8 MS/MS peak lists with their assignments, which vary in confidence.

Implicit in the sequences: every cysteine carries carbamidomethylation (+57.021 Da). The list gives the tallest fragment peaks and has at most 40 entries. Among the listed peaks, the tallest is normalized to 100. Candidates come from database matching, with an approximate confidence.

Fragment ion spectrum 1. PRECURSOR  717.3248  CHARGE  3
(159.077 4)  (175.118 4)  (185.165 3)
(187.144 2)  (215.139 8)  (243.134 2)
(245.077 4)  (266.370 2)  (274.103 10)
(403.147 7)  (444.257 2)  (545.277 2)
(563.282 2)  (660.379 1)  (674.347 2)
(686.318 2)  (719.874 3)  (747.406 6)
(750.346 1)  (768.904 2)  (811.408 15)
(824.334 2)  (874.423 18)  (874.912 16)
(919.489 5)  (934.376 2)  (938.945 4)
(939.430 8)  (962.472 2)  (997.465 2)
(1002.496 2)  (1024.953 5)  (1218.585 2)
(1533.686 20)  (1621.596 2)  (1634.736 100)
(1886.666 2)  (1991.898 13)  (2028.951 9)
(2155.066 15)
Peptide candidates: {"TGDEITYQCRN(+0.98)GFYPATR": 0.98}
Assigned peaks: 159.077 = b2, 175.118 = y1, 187.144 = internal IT-CO, 215.139 = internal IT, 243.134 = internal EI, 245.077 = internal DE, 274.103 = b3, 403.147 = b4, 444.257 = y4, 811.408 = y7, 874.423 = y14++, 938.945 = y15++, 1024.953 = y17++, 1533.686 = y12, 1634.736 = y13, 1991.898 = y16

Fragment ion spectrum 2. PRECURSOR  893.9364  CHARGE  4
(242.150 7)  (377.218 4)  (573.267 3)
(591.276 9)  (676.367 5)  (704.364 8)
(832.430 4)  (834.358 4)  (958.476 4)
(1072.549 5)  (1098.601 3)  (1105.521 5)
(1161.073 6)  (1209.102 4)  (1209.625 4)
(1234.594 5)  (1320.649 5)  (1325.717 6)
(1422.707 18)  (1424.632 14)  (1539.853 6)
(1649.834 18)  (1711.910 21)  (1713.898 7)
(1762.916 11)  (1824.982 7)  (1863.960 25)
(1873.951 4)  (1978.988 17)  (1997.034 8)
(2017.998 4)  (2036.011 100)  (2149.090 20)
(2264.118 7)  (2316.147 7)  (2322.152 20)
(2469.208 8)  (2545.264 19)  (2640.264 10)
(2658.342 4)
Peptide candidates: none found

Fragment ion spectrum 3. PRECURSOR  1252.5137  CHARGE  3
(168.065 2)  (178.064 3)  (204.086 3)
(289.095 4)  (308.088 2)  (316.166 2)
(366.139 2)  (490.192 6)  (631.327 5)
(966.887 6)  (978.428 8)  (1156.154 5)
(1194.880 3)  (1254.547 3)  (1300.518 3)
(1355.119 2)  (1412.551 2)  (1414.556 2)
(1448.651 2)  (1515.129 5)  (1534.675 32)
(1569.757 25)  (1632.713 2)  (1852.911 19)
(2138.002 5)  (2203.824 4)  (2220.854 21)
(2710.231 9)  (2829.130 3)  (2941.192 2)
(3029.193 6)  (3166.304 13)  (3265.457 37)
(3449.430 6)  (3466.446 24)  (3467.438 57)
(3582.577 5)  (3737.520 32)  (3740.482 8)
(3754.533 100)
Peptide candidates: unknown

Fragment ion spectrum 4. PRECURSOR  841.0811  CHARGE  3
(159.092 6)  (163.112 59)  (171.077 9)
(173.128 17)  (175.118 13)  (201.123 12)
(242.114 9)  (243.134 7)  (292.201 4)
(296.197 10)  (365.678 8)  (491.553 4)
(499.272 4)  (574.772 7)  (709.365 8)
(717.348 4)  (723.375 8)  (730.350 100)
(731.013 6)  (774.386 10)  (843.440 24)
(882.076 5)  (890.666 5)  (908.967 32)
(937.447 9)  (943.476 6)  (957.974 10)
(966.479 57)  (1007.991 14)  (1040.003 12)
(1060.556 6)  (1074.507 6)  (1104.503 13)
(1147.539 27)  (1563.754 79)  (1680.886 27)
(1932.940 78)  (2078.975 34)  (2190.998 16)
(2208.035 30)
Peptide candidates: {"ISIEM(+15.99)N(+0.98)GTLEDQLSHLKQYER": 0.90}
Assigned peaks: 173.128 = a2, 175.118 = y1, 201.123 = b2, 296.197 = b3-H2O, 723.375 = y5, 908.967 = y15++, 957.974 = y16-NH3++, 966.479 = y16++, 1007.991 = y17-CH4SO++, 1040.003 = y17++, 1060.556 = y8, 1104.503 = y18++, 2078.975 = y17, 2190.998 = y18-NH3, 2208.035 = y18

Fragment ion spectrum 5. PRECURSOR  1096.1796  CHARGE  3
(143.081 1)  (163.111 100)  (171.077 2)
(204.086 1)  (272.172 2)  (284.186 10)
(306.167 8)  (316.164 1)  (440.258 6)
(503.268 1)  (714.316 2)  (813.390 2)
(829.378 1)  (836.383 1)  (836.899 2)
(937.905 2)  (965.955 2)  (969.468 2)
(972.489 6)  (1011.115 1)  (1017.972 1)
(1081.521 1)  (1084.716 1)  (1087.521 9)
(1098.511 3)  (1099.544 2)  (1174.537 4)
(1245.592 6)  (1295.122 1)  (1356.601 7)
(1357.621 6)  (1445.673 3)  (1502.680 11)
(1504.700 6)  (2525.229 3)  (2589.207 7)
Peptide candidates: {"QRDQGEVGVEEEPFALGAEASN(+0.98)FQQEPAPR": 0.90}
Assigned peaks: 272.172 = y2, 316.164 = internal PFA, 440.258 = y4, 714.316 = b6, 813.390 = b7, 836.383 = b15++, 965.955 = y18++, 969.468 = b9, 972.489 = y8, 1087.521 = y9, 1098.511 = b10, 1174.537 = y10, 1245.592 = y11, 1356.601 = b12, 1357.621 = y12-NH3, 1445.673 = y13, 1502.680 = y14

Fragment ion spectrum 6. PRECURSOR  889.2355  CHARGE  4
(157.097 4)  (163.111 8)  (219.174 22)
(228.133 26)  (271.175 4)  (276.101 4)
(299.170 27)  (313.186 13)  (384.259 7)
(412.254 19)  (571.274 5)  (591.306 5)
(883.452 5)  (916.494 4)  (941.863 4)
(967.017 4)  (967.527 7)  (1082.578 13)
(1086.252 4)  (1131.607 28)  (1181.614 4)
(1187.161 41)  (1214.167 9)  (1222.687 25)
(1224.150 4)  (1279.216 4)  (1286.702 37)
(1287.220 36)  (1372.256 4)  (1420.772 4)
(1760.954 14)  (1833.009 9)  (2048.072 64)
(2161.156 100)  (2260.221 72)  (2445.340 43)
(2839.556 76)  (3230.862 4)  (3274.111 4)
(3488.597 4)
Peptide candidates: no reliable match

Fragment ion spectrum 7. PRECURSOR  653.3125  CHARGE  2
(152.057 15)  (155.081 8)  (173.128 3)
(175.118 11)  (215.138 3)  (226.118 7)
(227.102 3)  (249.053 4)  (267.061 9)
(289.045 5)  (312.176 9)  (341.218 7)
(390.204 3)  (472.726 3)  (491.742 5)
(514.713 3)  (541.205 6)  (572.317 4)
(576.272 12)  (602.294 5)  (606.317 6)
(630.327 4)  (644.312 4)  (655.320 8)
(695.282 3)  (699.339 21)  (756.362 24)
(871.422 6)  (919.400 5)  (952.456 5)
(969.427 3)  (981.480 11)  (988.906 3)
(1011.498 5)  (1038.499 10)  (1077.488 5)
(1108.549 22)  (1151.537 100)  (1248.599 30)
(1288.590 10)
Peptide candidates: {"GPP(+15.99)GPQGPP(+15.99)GSP(+15.99)GR": 0.75, "something else": 0.25}
Assigned peaks: 155.081 = b2, 175.118 = y1, 226.118 = internal PQ, 576.272 = y12++, 602.294 = y6, 644.312 = parent-H2O++, 699.339 = y7, 756.362 = y8, 981.480 = y10, 1038.499 = y11, 1151.537 = y12, 1248.599 = y13

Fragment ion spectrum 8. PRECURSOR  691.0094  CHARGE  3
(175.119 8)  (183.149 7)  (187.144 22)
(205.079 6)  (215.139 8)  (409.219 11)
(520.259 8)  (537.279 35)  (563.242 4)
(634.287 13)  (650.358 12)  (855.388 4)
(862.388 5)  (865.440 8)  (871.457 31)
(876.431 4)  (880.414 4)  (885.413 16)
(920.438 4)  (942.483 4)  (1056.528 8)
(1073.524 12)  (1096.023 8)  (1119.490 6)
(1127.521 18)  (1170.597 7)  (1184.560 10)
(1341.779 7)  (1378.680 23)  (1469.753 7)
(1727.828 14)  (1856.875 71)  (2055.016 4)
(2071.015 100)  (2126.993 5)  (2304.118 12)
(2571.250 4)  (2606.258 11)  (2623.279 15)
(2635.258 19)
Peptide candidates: {"RHEMPPHIYAITDTAYR": 0.30, "something else": 0.70}
Assigned peaks: 175.119 = y1, 409.219 = y3, 634.287 = b5-NH3, 880.414 = y15-H2O++, 885.413 = b7, 1073.524 = y9, 2071.015 = parent

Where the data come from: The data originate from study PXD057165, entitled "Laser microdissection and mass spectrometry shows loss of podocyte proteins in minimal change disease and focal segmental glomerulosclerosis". Species: Homo sapiens. The enzyme used for digestion was trypsin. The mass spectrometer was Q Exactive.